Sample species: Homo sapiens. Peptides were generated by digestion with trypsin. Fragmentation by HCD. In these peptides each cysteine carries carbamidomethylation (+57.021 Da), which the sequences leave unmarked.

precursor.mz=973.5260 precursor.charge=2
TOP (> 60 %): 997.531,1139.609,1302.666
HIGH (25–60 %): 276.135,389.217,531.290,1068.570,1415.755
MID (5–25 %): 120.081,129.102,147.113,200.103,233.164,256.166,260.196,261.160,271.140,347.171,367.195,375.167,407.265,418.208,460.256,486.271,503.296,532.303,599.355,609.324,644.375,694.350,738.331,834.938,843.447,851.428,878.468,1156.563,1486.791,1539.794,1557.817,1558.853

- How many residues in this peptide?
  Peptide length = 17 residues.

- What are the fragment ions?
  120.08 F immonium; 129.10 y1-H2O; 147.11 y1; 200.10 QA internal; 233.16 a2; 256.17 AAL internal; 260.20 y2; 261.16 b2; 271.14 QAA internal; 276.14 FQ internal; 347.17 FQA internal; 389.22 b3; 407.27 y3; 418.21 FQAA internal; 460.26 b4; 503.30 a5; 531.29 b5; 609.32 y5; 644.38 b6; 843.45 y15++; 878.47 b8; 997.53 y8; 1068.57 y9; 1139.61 y10; 1302.67 y11; 1415.76 y12; 1486.79 y13; 1539.79 b14; 1557.82 y14

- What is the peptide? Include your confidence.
  1. IFQAALYAAPYKSDFLK	0.99

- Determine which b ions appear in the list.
  b2, b3, b4, b5, b6, b8 and b14.

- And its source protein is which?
  Glycolipid transfer protein (GLTP, Q9NZD2), residues 147 to 163.

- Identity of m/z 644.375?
  The peak at m/z 644.375 is the ion b6, which here means the first 6 residues (IFQAAL), charge 1+.

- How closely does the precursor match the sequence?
  Calc. m/z 973.5247, error +1.3 ppm.